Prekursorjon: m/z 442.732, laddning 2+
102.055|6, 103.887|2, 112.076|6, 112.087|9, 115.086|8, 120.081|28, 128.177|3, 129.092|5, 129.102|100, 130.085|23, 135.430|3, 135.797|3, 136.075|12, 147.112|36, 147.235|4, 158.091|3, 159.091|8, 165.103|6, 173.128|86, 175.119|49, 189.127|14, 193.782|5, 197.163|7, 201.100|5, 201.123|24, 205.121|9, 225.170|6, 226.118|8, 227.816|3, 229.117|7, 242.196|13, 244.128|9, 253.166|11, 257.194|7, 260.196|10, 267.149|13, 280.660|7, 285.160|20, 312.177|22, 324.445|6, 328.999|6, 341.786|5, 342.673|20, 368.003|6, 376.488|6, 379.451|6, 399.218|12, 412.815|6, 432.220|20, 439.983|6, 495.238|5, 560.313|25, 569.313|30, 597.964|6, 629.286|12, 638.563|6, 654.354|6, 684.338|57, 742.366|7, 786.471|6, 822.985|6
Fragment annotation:
175.119  y1 +R
312.177  y2 +H
569.313  y4 +KE
285.160  y4++
684.338  y5 +D
342.673  y5++
399.218  y6++ +L
201.123  b2 +SL
158.091  y1-NH3
173.128  a2
102.055  imm(E)
112.087  imm(R-NH3)
Sequence: SLDKEHR
Probability correct: 0.95
Other contenders: none found
Modifications: none; Theoretical neutral mass: 883.4512 Da; Matched intensity: 39%; Bond coverage: 5 of 6; Order taken from the database: K4-E5

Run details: Sample details: run type: standard. MS/MS fragmentation: HCD. The sample consists of synthetic peptides.